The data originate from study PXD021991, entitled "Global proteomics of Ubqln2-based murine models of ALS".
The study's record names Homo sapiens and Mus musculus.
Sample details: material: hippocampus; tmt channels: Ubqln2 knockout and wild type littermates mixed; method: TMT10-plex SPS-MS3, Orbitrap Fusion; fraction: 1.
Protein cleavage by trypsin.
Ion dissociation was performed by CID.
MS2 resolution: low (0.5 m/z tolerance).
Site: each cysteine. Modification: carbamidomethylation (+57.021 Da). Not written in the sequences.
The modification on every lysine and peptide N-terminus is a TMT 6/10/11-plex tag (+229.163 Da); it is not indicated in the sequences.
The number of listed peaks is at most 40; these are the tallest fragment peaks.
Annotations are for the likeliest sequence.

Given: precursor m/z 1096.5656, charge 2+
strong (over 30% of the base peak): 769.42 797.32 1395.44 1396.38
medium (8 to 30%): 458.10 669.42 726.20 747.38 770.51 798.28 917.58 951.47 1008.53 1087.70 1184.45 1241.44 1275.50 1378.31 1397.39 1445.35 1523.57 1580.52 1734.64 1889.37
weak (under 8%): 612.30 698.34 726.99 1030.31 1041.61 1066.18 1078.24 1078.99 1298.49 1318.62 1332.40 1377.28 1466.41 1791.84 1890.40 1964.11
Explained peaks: y(7) = 747.38, y(9) +GL = 917.58, y(10) +L = 1030.31, y(12) +PG = 1184.45, y(13) +G = 1241.44, y(14) +G = 1298.49, y(15) +P = 1395.44, y(16) +A = 1466.41, y(17) +G = 1523.57, y(18) +G = 1580.52, y(20) +PG = 1734.64, y(21) +G = 1791.84, b(4) = 458.10, b(6) +PG = 612.30, b(7) +G = 669.42, b(8) +G = 726.20, b(9) +A = 797.32, b(11) +PG = 951.47, b(12) +G = 1008.53, b(15) +PGL = 1275.50, b(16) +G = 1332.40, b(17) +L = 1445.35, a(9) = 769.42, precursor-H2O²⁺ = 1087.70, b(9)+i = 798.28, y(15)+i = 1396.38
ID: GGGGPGGGAPGGPGLGLGSLGEER
How sure: confident
Chemical formula: C89[13C]4H151N28[15N]O32; Theoretical neutral mass: 2191.1184 Da; Precursor error: -0.8 ppm; Cleavages seen: 13 of 23; Measured neutral mass: 2191.117 Da; Residues whose order the peaks leave open: G1-G3, P5-G6, P13-G14, G18-R24